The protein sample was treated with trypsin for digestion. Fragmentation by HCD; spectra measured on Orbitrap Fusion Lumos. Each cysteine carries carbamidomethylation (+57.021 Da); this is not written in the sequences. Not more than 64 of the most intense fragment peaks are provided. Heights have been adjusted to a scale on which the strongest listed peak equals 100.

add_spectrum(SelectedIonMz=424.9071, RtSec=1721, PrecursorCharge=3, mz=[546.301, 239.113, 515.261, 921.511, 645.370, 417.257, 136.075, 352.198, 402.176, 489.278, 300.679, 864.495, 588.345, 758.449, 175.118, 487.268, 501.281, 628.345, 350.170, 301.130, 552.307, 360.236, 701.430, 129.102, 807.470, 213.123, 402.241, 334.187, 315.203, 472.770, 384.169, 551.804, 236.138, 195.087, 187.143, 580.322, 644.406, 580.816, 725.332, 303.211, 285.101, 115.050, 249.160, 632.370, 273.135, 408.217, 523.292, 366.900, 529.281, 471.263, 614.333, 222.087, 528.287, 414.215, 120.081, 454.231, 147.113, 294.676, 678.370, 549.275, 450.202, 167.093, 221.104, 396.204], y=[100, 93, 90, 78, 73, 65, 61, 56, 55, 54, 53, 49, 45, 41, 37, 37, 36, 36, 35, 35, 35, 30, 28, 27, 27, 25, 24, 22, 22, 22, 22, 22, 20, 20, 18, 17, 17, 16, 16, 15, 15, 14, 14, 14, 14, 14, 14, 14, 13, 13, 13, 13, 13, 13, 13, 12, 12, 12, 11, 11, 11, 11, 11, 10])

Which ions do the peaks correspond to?
175.118 y1, 417.257 y2, 546.301 y3, 645.370 y4, 758.449 y5, 921.511 y6, 580.322 y8++, 352.198 b3, 515.261 b4, 628.345 b5, 528.287 y3-H2O, 529.281 y3-NH3, 334.187 b3-H2O, 187.143 a2, 487.268 a4, 384.169 int. THY-H2O, 402.176 int. THY, 414.215 int. HYI, 136.075 imm(Y)

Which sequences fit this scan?
ITHYIVEK(gg)R [0.99]